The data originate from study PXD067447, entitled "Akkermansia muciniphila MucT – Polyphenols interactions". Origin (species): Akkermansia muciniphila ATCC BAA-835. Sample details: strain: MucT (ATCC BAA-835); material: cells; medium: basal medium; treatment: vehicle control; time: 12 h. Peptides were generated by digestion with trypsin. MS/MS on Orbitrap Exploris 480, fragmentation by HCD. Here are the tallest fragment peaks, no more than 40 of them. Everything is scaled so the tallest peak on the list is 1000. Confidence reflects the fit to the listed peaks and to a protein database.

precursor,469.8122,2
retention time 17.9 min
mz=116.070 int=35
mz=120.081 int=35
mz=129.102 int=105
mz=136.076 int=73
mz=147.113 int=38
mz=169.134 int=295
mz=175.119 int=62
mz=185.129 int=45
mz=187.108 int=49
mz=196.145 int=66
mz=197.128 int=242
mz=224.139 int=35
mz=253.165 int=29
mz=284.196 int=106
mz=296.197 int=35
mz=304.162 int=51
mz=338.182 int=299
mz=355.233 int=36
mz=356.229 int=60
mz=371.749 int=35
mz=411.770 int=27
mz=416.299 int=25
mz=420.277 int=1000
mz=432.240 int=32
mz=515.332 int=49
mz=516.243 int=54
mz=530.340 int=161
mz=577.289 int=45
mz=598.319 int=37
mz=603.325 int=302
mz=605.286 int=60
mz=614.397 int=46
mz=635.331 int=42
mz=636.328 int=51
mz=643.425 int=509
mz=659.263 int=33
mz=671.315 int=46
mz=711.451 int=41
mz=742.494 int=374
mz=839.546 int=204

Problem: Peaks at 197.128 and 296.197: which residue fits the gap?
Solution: The observed gap, 99.069, agrees with the residue mass of valine (V), 99.068.

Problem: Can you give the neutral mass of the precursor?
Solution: 937.610 Da, from (m/z − 1.00728) × 2.

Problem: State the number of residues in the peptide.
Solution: 8 amino acid residues.

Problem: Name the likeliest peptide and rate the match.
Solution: VPVINLRK, 99%

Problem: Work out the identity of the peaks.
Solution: {"y(7)(2+)": 420.277, "y(5)": 643.425, "y(6)": 742.494, "a(2)": 169.134, "b(2)": 197.128, "y(7)": 839.546, "y(4)": 530.340, "y(1)-H2O": 129.102, "y(1)": 147.113, "b(3)": 296.197, "y(6)(2+)": 371.749, "y(3)": 416.299}

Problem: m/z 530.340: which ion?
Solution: It is y(4) at m/z 530.340: the last 4 residues (NLRK), charge 1+.

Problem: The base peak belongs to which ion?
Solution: The ion at m/z 420.277 is y(7)(2+), corresponding to the last 7 residues (PVINLRK), charge 2+.